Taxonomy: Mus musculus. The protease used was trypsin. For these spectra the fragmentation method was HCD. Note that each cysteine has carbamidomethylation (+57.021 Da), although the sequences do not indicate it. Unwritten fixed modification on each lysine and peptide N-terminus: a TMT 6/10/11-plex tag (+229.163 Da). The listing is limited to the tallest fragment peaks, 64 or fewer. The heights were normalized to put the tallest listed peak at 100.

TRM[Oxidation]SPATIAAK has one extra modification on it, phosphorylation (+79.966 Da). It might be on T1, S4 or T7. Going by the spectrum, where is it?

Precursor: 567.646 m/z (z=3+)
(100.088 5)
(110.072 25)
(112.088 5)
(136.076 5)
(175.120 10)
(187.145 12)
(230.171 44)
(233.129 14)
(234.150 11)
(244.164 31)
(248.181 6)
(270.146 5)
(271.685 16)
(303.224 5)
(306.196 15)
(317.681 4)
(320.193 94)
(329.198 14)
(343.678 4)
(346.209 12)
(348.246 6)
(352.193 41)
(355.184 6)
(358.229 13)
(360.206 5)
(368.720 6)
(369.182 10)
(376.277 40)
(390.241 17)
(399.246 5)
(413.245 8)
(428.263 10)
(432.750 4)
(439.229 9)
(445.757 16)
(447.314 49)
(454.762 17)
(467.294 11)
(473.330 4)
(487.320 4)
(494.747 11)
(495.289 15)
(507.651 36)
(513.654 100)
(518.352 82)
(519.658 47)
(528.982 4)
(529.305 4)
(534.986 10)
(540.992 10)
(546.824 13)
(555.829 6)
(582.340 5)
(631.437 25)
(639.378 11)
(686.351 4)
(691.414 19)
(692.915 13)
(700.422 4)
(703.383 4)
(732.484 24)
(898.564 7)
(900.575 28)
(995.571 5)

Agreement with b(2)(2+) at 244.164, b(3)(2+) at 317.681 and b(2) at 487.320 is found for S4 but not for T1. Putting the modification on S4 matches y(5) at 732.484 and y(7) at 900.575; putting it on T7 does not. The peptide is TRM[Oxidation]S[Phospho]PATIAAK, with the modification on S4.

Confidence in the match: 99%
Peaks accounted for: 376.277 -> y(1) | 447.314 -> y(2) | 518.352 -> y(3) | 631.437 -> y(4) | 732.484 -> y(5) | 900.575 -> y(7) | 487.320 -> b(2) | 244.164 -> b(2)(2+) | 317.681 -> b(3)(2+) | 358.229 -> y(5)-NH3(2+) | 703.383 -> b(4)-H3PO4 | 352.193 -> b(4)-H3PO4(2+) | 303.224 -> a(1) | 534.986 -> p-H3PO4(3+) | 270.146 -> internal PAT | 112.088 -> immonium R-NH3 | 230.171 -> cleaved tag